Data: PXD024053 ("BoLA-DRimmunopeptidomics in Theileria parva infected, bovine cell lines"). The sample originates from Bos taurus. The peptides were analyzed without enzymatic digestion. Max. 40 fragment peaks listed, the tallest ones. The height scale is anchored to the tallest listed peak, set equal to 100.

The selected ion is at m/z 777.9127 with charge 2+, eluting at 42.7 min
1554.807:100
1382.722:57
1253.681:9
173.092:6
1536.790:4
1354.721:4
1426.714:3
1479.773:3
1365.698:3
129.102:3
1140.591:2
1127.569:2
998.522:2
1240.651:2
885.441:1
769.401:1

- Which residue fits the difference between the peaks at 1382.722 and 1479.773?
  The residue mass of proline (P) is 97.053, which matches the gap of 97.051.

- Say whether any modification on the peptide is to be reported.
  No, nothing to report.

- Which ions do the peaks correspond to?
  - 173.092: y2
- 769.401: prec-NH3++
- 885.441: y8
- 998.522: y9
- 1127.569: y10
- 1140.591: b10
- 1240.651: y11
- 1253.681: b11
- 1354.721: a12
- 1365.698: b12-NH3
- 1382.722: b12
- 1426.714: y13
- 1479.773: b13
- 1554.807: prec

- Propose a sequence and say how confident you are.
  KGELEIQRDALEPG [0.99]

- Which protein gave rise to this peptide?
  Adenine phosphoribosyltransferase (APRT, Q56JW4), residues 107 to 120.

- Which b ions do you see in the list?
  b10, b11, b12 and b13.

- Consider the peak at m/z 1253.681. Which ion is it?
  That's b11 at m/z 1253.681, in other words the first 11 residues (KGELEIQRDAL), charge 1+.